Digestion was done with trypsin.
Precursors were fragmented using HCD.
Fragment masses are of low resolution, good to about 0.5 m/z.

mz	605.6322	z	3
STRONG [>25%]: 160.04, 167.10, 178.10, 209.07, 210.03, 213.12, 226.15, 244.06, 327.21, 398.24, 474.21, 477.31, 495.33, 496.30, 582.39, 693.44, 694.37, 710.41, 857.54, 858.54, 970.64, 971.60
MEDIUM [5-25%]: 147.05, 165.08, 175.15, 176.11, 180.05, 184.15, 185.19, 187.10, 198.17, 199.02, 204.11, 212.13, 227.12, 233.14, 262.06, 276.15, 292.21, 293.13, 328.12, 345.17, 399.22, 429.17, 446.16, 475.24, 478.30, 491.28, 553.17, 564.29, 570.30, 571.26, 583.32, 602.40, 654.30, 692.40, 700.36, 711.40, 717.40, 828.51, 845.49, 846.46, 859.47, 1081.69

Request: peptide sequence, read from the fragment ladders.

At charge 3+, a precursor m/z of 605.6322 gives a neutral mass of 1813.875 Da.

Starting from water plus a proton (19.018), the y series reads from the C-terminus:
y1 147.05: +128.03 = K/Q
y2 204.11: +57.06 = G
y3 398.24: +194.13 = H(+57.02)
y4 495.33: +97.09 = P
y5 582.39: +87.06 = S
y6 710.41: +128.02 = K/Q
y7 857.54: +147.13 = F
y8 970.64: +113.10 = L/I
Gap from the last y ion to MH+: 844.24 = a gap of unknown composition

b ladder (N-terminus first), start = proton (1.007):
b2 244.06: +243.05 = a gap, perhaps D + K/Q, or E + N, or G + W, or R + S
b(n) 570.30: +326.24 = a gap consistent with Y + Y
b(n) 717.40: +147.10 = F
b(n) 845.49: +128.09 = K/Q

Reading, N- to C-terminus: (243.05 Da)(326.24 Da)F(K/Q)LF(K/Q)SPH[+57.0215]G(K/Q) (unresolved stretches are given as masses). L = Leu or Ile.

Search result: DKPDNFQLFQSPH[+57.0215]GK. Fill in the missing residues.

The gap of 243.05 is DK, calculated 243.122.
The gap of 326.24 is PDN, calculated 326.123.
The whole peptide comes to 1813.875 Da, against 1813.875 measured.

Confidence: very likely
Fragment matches: 147.05 [y1], 204.11 [y2], 226.15 [b2-H2O], 244.06 [b2], 398.24 [y3], 399.22 [y3 isotope], 429.17 [y7++], 495.33 [y4], 496.30 [y4 isotope], 570.30 [b5], 582.39 [y5], 583.32 [y5 isotope], 692.40 [y6-H2O], 693.44 [y6-NH3], 694.37 [y6-NH3 isotope], 700.36 [b6-NH3 or b12-H2O++], 710.41 [y6], 711.40 [y6 isotope], 717.40 [b6], 845.49 [b7], 846.46 [b7 isotope], 857.54 [y7], 858.54 [y7 isotope], 970.64 [y8], 971.60 [y8 isotope]